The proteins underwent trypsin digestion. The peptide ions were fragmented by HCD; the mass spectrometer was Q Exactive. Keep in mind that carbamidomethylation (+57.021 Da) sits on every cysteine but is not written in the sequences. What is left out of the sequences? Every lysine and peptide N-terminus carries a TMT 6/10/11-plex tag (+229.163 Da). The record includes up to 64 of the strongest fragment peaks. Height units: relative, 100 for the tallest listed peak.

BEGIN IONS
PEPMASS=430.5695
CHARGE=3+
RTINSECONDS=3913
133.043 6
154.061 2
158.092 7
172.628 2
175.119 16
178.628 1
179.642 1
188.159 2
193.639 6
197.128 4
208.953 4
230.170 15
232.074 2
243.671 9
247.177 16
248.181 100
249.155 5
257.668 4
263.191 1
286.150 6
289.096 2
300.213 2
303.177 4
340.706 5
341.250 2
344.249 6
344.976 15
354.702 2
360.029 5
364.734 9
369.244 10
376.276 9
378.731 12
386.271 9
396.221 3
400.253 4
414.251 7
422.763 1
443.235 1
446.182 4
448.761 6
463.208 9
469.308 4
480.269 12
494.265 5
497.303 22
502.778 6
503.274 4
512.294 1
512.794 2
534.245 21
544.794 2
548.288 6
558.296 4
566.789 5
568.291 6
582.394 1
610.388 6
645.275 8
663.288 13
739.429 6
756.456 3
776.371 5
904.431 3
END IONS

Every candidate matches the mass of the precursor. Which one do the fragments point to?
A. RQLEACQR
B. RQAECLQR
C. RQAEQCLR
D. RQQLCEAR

A fits best.

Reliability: confident
Assignments: 133.043 = imm(C(cam)); 158.092 = y1-17; 175.119 = y1; 193.639 = b1(2+); 230.170 = whole tag; 249.155 = b2-17(2+); 257.668 = b2(2+); 286.150 = y2-17; 303.177 = y2; 378.731 = b4(2+); 386.271 = b1; 414.251 = b5(2+); 446.182 = y3-17; 463.208 = y3; 494.265 = b6(2+); 497.303 = b2-17; 534.245 = y4; 558.296 = b7(2+); 610.388 = b3-17; 645.275 = y5-18; 663.288 = y5; 739.429 = b4-17; 756.456 = b4; 776.371 = y6; 904.431 = y7